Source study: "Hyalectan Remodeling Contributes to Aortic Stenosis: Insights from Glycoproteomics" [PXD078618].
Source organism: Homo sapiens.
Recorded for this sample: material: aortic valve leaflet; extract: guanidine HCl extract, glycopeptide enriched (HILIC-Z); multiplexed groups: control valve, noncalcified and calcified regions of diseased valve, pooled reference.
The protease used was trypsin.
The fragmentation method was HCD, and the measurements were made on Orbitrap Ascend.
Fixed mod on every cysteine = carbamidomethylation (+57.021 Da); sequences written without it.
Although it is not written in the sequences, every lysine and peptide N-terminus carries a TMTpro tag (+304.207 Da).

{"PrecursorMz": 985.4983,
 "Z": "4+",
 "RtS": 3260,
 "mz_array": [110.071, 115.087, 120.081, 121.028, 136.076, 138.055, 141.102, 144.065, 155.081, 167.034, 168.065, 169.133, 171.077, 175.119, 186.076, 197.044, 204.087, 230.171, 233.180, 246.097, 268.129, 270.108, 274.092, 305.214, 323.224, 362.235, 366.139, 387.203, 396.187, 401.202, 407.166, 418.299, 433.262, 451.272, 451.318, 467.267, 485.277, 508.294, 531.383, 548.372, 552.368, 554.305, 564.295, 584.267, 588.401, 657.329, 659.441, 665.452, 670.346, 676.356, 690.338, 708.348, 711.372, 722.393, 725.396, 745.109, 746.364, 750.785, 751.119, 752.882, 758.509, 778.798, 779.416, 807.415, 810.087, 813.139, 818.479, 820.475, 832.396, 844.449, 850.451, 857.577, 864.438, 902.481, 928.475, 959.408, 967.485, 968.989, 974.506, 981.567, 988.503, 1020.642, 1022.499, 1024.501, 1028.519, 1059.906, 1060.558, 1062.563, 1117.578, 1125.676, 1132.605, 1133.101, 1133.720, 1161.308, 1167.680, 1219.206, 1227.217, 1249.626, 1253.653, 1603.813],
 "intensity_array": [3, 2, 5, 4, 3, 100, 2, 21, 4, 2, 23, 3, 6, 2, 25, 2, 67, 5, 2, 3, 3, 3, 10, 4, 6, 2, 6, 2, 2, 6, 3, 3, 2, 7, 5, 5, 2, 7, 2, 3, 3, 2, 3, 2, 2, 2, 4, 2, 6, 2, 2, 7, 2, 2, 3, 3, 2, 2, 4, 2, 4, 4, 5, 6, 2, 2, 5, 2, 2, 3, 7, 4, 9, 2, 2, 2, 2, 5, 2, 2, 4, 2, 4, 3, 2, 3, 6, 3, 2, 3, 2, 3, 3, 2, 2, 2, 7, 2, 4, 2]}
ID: LLQVVYLHSNNITK plus an N-glycan near 1687 Da; its composition is open, taking the precursor as the M+2 isotope peak
Est. probability: 90%
Explained peaks: 451.32 y1; 552.37 y2; 665.45 y3; 418.30 b1; 531.38 b2; 659.44 b3; 758.51 b4; 857.58 b5; 1020.64 b6; 1133.72 b7; 138.06 ox HexNAc fragment; 144.07 ox HexNAc fragment; 168.07 ox HexNAc-2H2O; 186.08 ox HexNAc-H2O; 204.09 ox HexNAc; 366.14 ox HexHexNAc; 750.79 Y0^3+; 818.48 Y1^3+; 1125.68 Y0^2+; 1227.22 Y1^2+; 110.07 H immonium; 136.08 Y immonium; 305.21 cleaved tag; 751.12 Y0^3+ 13C